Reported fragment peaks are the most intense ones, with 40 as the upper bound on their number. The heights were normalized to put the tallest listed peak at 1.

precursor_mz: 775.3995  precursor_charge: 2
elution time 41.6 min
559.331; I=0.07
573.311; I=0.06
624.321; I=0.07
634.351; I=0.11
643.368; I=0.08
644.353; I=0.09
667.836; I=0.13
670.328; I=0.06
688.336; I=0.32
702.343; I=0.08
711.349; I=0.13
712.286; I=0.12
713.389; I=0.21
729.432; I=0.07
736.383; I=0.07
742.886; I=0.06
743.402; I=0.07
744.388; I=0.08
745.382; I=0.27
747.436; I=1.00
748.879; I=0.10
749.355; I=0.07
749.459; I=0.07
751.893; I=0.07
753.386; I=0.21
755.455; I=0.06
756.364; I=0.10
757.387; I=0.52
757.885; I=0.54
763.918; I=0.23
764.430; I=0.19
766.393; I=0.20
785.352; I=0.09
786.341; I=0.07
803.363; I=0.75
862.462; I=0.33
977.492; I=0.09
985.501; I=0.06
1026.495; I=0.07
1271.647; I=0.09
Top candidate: KSSGGRN(+0.98)N(+0.98)IGTLTSR
Estimated confidence: very strong, 99%
Formula: C61H108N22O25
Calculated monoisotopic mass: 1548.7856 Da
Bonds covered: 7 of 14
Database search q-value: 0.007
Observed mass: 1548.784 Da
Order taken from the database: G4-R6, G10-R15
What each peak is: 634.351 y6, 747.436 y7 +I, 862.462 y8 +N(+0.98), 977.492 y9 +N(+0.98), 624.321 y12++ +GGR, 667.836 y13++ +S, 711.349 y14++ +S, 573.311 b6, 688.336 b7 +N(+0.98), 803.363 b8 +N(+0.98), 729.432 y7-H2O, 702.343 y14-H2O++, 670.328 b7-H2O, 785.352 b8-H2O, 786.341 b8-NH3, 766.393 p-H2O++

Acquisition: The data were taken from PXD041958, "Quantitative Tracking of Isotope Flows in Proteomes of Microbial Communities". Sample details: organism: acid mine drainage microbial community; material: biofilm; time: time point 0; setting: laboratory bioreactor, 40 °C, aerobic. The proteins were cleaved with trypsin. Spectra were acquired by CID fragmentation; the instrument was LTQ Orbitrap Velos.